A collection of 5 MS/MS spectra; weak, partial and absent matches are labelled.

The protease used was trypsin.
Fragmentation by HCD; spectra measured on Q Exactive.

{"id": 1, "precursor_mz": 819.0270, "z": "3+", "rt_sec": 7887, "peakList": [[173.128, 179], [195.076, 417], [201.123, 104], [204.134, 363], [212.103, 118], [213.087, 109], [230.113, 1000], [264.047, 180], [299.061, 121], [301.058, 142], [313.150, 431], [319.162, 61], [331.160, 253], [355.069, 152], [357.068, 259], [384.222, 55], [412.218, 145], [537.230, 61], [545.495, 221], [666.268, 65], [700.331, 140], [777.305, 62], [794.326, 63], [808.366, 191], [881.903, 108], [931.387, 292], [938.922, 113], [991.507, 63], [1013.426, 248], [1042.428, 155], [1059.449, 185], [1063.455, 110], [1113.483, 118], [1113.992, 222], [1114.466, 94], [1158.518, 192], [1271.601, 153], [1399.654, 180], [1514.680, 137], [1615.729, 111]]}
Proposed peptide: TQTVC[+45.9877]NFTDGALVQHQEW[+31.9898]DGK
Confidence: weak, 40%
Competing matches: something else (weak, 60%)
Identified fragments:
  173.128 int TV-CO
  201.123 int TV
  204.134 y2
  212.103 b2-H2O
  213.087 b2-NH3
  230.113 b2
  264.047 int C[+45.9877]N
  313.150 b3-H2O
  319.162 y3
  331.160 b3
  412.218 b4-H2O
  537.230 y4
  666.268 y5
  700.331 y12^2+
  777.305 y6-NH3
  794.326 y6
  808.366 y14^2+
  881.903 y15^2+
  931.387 y7
  938.922 y16^2+
  1013.426 y17^2+
  1042.428 y8-NH3
  1059.449 y8
  1113.483 y19^2+
  1113.992 y19^2+ isotope
  1158.518 y9
  1271.601 y10
  1399.654 y12
  1514.680 y13
  1615.729 y14

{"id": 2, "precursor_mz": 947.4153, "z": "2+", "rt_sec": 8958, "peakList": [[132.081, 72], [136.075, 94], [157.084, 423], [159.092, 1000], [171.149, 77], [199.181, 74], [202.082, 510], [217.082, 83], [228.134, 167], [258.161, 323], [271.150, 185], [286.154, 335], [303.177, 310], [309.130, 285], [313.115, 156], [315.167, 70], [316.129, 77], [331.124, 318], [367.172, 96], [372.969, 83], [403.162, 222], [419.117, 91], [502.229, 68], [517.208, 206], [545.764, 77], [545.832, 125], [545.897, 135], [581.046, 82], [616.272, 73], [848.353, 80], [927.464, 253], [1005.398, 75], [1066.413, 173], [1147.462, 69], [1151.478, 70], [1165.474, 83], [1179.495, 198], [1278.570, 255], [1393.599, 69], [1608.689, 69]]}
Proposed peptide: ERNTDQ[Deamidated]ASM[Oxidation]PDNTAAQK
Confidence: very weak, 30%
Competing matches: ERNTDQASM[Oxidation]PDNTAAQ[Deamidated]K (very weak, 15%); ERNTDQASM[Oxidation]PDN[Deamidated]TAAQK (very weak, 10%); something else (weak, 45%)
Localization is not certain.
Identified fragments for the first candidate:
  286.154 b2
  616.272 b5
  927.464 y9-CH4SO
  1278.570 y12
  1393.599 y13
  1608.689 y15

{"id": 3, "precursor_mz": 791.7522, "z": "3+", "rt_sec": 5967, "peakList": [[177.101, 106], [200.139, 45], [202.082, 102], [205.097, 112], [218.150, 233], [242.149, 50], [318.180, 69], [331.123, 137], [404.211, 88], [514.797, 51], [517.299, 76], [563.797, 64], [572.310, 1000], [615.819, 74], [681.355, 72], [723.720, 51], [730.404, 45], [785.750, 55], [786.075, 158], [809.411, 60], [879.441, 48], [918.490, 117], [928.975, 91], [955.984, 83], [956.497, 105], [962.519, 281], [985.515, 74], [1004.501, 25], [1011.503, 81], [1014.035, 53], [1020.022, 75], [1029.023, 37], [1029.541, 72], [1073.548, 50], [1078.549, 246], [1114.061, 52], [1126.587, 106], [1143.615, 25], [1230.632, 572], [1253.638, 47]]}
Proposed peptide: no reliable match

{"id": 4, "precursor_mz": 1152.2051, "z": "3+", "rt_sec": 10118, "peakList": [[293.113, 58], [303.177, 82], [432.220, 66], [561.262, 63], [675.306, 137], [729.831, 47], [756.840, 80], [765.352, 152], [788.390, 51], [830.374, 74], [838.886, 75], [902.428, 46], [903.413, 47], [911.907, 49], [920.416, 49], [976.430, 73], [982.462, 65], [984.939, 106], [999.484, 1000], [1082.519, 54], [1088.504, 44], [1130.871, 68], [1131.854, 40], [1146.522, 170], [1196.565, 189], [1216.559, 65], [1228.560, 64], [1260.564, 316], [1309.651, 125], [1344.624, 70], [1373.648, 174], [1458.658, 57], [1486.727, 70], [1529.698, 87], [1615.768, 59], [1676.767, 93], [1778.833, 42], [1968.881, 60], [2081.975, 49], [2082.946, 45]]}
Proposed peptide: TGQEIPVN[-17.0265]VRFC[+45.9877]LEGMEESGSEGLDELIFAR
Confidence: very weak, 20%
Competing matches: TGQ[-17.0265]EIPVNVRFC[+45.9877]LEGMEESGSEGLDELIFAR (very weak, 10%); something else (moderate, 70%)
Localization is not certain.
Identified fragments for the first candidate:
  902.428 b16^2+
  911.907 y17-NH3^2+
  920.416 y17^2+
  976.430 y18-NH3^2+
  984.939 y18^2+
  1146.522 precursor-NH3^3+
  1373.648 b12
  1486.727 b13
  1615.768 b14
  1968.881 y18
  2081.975 y19

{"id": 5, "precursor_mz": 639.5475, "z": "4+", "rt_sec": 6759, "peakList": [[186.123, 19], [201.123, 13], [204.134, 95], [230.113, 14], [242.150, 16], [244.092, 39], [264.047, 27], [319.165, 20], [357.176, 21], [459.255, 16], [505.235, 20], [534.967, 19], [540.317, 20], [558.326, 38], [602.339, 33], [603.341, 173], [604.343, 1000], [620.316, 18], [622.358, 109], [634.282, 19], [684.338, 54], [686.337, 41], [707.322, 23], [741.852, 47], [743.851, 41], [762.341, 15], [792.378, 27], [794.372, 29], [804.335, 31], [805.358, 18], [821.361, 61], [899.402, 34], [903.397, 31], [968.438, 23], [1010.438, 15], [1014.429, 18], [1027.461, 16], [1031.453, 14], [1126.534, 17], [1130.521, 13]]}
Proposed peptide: not identified